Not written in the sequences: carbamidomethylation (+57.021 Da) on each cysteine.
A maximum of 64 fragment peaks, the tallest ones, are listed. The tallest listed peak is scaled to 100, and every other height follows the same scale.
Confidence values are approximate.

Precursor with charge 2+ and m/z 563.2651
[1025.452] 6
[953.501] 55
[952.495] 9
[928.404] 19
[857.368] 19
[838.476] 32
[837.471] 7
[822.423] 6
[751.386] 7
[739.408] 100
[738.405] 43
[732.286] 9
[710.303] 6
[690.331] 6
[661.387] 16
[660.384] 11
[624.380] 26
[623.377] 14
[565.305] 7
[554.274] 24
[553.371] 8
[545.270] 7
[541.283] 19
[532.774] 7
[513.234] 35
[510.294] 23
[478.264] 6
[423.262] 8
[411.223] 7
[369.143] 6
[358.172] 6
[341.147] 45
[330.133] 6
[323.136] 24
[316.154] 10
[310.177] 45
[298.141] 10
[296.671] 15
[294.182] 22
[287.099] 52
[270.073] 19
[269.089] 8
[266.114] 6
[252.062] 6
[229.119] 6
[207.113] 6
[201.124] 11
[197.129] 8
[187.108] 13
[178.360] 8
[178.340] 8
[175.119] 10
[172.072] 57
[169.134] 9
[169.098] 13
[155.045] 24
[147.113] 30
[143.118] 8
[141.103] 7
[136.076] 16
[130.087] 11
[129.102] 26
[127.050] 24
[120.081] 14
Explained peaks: 147.113 = y_1+ | 129.102 = y_1-H2O+ | 130.087 = y_1-NH3+ | 565.305 = y_5+ | 751.386 = y_6+ | 822.423 = y_7+
Interpretation: SSEAWSMISK
Probability: 90%
Lower-ranked matches: VPAFEDGDFK with an M+1 precursor, 5%
The fragments do not clearly separate these candidates.
Modifications: none; Chemical formula: C48H76N12O17S; Mass error: -1.4 ppm; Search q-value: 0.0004; Measured neutral mass: 1124.516 Da; Residues whose order the peaks leave open: S1-E3, S6-S9
Probable co-eluting peptide: GNDVDLSIYK, charge 2, m/z 562.29; its peaks: 172.072 = b_2+ | 287.099 = b_3+ | 310.177 = y_2+ | 423.262 = y_3+ | 510.294 = y_4+ | 623.377 = y_5+ | 738.405 = y_6+ | 837.471 = y_7+

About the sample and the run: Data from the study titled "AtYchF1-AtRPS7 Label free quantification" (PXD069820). The sample analysed here came from Arabidopsis thaliana. Sample conditions: material: whole seedlings; time: 11 days old. Proteolysis was carried out with trypsin. Precursors were fragmented using HCD; instrument: Orbitrap Fusion Lumos.